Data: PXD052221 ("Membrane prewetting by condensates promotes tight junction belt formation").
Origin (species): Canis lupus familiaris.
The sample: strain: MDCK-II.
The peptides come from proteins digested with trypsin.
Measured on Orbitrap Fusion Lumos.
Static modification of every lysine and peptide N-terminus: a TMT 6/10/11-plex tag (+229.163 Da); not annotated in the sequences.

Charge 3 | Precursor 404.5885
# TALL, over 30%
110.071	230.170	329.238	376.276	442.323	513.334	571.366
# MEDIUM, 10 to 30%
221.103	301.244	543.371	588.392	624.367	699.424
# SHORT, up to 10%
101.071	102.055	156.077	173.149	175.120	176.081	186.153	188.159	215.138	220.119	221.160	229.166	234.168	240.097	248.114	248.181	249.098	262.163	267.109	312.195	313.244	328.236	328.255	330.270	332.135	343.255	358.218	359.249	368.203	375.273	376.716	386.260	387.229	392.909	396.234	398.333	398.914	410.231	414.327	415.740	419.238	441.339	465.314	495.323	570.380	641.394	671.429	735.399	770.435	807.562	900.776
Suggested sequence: LVAGEHK 75%; another sequence or form 25%
Measured neutral mass: 1210.744 Da
Explained peaks:
376.276  y1
230.170  whole tag
442.323  b2
513.334  y2
110.071  Imm-H
624.367  y3-H2O
699.424  b5
414.327  a2
671.429  a5
249.098  internal EH-H2O
102.055  Imm-E
570.380  b4
495.323  y2-H2O
359.249  y1-NH3
398.914  prec-NH3³⁺
267.109  internal EH
770.435  y5
343.255  b1
376.716  y5-H2O²⁺